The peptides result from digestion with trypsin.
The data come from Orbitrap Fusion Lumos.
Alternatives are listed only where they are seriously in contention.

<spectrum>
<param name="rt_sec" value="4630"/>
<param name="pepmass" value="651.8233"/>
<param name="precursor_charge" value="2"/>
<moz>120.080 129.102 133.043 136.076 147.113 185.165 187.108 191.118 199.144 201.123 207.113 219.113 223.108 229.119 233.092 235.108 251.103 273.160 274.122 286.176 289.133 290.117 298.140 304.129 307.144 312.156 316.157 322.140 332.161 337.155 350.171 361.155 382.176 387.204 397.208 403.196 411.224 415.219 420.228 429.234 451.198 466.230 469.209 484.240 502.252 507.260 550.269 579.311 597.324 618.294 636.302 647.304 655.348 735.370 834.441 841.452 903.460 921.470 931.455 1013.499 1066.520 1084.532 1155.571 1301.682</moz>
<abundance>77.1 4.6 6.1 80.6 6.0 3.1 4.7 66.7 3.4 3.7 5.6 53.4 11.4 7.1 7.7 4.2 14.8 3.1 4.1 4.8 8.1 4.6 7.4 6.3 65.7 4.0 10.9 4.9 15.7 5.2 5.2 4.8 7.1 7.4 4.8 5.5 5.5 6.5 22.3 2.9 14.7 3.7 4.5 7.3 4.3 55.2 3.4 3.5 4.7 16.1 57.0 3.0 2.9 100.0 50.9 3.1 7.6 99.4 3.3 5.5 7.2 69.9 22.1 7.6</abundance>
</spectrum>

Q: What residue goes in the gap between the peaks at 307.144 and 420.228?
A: Between the peaks lies a gap of 113.084, matching leucine or isoleucine (L/I), for which the residue mass is 113.084.

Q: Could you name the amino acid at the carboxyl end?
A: Lysine (K)

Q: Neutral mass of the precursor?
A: 1301.632 Da = 2 × (m/z − 1.00728).

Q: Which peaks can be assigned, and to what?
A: 147.11 y1; 307.14 y2; 420.23 y3; 507.26 y4; 636.30 y5; 735.37 y6; 834.44 y7; 921.47 y8; 1084.53 y9; 1155.57 y10; 219.11 b2; 382.18 b3; 469.21 b4; 129.10 y1-H2O; 289.13 y2-H2O; 290.12 y2-NH3; 618.29 y5-H2O; 903.46 y8-H2O; 1066.52 y9-H2O; 451.20 b4-H2O; 550.27 b5-H2O; 191.12 a2; 187.11 int SV; 199.14 int VV; 201.12 int SL; 207.11 int AY-CO; 223.11 int YS-CO; 229.12 int VE; 233.09 int YS-H2O; 235.11 int AY; 251.10 int YS; 274.12 int LC(+57.02); 286.18 int SVV; 304.13 int AYS-H2O; 322.14 int AYS; 332.16 int YSV-H2O; 350.17 int YSV; 361.16 int SLC(+57.02); 415.22 int SVVE; 429.23 int VESL; 120.08 imm(F); 133.04 imm(C(cam)); 136.08 imm(Y)

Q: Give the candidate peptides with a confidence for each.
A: FAYSVVESLC(+57.02)K
Confidence in the match: 99%
Could also be: nothing close

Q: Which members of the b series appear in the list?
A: b2, b3 and b4.

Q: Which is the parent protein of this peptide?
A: Cytosol aminopeptidase domain-containing protein (g.36720, A0A1B6EUW7, Cuerna arida), residues 49 to 59; number of other genes with the same peptide: 1.

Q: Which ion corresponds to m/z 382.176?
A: mz=382.176; ion=b3; description=the first 3 residues (FAY), charge 1+

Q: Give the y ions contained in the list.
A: y1, y2, y3, y4, y5, y6, y7, y8, y9 and y10.